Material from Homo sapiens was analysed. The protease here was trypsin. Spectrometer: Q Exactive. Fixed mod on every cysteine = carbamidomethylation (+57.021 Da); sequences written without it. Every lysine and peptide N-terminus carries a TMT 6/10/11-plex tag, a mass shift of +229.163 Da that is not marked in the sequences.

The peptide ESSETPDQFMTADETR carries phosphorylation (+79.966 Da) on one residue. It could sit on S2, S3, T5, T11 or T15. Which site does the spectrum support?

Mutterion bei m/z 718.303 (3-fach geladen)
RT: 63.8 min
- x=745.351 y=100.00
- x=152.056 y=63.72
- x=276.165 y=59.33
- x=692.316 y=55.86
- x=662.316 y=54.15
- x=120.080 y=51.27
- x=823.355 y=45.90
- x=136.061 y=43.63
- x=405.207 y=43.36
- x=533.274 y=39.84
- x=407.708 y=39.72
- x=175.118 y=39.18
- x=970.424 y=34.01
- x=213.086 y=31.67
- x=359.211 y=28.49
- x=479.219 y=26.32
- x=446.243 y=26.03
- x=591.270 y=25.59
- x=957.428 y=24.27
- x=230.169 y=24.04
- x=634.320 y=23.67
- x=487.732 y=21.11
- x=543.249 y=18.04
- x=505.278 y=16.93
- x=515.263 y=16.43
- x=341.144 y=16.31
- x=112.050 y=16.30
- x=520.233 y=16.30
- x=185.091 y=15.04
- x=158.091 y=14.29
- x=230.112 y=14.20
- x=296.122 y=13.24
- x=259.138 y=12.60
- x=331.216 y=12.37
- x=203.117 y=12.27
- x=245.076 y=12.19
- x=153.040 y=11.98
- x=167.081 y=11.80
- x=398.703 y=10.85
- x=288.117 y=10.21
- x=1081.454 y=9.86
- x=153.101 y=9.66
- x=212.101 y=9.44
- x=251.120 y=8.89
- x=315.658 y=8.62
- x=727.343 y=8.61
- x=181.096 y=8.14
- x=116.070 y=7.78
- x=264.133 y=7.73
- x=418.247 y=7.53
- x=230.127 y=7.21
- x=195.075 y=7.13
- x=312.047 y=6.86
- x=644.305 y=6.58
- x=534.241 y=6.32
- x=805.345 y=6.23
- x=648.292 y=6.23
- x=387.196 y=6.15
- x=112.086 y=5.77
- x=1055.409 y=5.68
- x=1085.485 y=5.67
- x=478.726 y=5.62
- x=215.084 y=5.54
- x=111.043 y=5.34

The site of modification is T5; the peptide is ESSET(+79.97)PDQFMTADETR. A modification at T5 accounts for b3 at 533.274 and b4 at 662.316, whereas one at S3 does not. Placement on T5 fits b2 at 446.243, b3 at 533.274 and b4 at 662.316; placement on S2 does not. Placement on T5 fits y6 at 692.316, y7 at 823.355 and y8 at 970.424; placement on T11 does not.

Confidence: 99%
Peak identities:
175.118 → y1
276.165 → y2
405.207 → y3
520.233 → y4
591.270 → y5
692.316 → y6
823.355 → y7
970.424 → y8
359.211 → b1
446.243 → b2
533.274 → b3
662.316 → b4
1055.409 → b7
158.091 → y1-NH3
259.138 → y2-NH3
387.196 → y3-H2O
805.345 → y7-H2O
1081.454 → y9-NH3
515.263 → b3-H2O
644.305 → b4-H2O
745.351 → b5-H3PO4
957.428 → b7-H3PO4
1085.485 → b8-H3PO4
331.216 → a1
418.247 → a2
505.278 → a3
634.320 → a4
185.091 → PD-CO internal
213.086 → PD internal
245.076 → DE internal
288.117 → TAD internal
341.144 → PDQ internal
112.086 → imm. R-NH3
120.080 → imm. F
230.169 → whole tag